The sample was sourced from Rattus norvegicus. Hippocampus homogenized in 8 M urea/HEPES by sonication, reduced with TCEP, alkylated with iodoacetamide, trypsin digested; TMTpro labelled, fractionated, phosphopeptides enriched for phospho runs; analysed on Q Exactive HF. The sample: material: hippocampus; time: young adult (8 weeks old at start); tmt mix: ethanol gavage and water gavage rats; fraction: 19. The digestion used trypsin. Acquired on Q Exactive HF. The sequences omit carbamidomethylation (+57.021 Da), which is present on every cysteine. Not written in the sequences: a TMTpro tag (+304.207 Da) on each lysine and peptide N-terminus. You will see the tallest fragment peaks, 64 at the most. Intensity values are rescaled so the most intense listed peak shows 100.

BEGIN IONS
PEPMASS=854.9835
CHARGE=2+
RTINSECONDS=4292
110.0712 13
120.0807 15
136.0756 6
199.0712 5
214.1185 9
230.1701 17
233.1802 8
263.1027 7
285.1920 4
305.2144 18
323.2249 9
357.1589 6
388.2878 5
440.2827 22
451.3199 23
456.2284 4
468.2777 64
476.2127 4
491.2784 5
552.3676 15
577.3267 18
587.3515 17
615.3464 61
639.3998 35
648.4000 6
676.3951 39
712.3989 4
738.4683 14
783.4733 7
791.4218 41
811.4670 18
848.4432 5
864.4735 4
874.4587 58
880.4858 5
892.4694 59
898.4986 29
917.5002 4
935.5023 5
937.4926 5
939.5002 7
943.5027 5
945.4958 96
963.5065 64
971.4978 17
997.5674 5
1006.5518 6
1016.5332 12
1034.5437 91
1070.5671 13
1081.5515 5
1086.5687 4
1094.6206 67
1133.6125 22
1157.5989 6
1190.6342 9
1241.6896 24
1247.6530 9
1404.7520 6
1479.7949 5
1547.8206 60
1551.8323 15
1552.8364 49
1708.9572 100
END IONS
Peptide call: YFPVCVSTK - high, 99%
Chemical formula: C67[13C]14H127N13[15N]4O20S | Theoretical neutral mass: 1707.9515 Da | Mass error: +0.5 ppm | Intensity explained: 43% | Bonds covered: 8 of 8 | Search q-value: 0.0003 | Protein: WASH complex subunit 1 (Washc1, B2RYF7) | Location: 141-149 | Organism: Rattus norvegicus | Measured neutral mass: 1707.952 Da | Stretches of unproven order: none
Peak labels:
120.08: Imm-F
136.08: Imm-Y
305.21: tag ion
357.16: int. PVC
440.28: a1
451.32: y1
456.23: int. PVCV
468.28: b1
552.37: y2
587.35: a2
615.35: b2
639.40: y3
712.40: b3
738.47: y4
783.47: a4
811.47: b4
880.49: y5-H2O
898.50: y5
943.50: a5
971.50: b5
997.57: y6
1070.57: b6
1094.62: y7
1157.60: b7
1241.69: y8
1708.96: precursor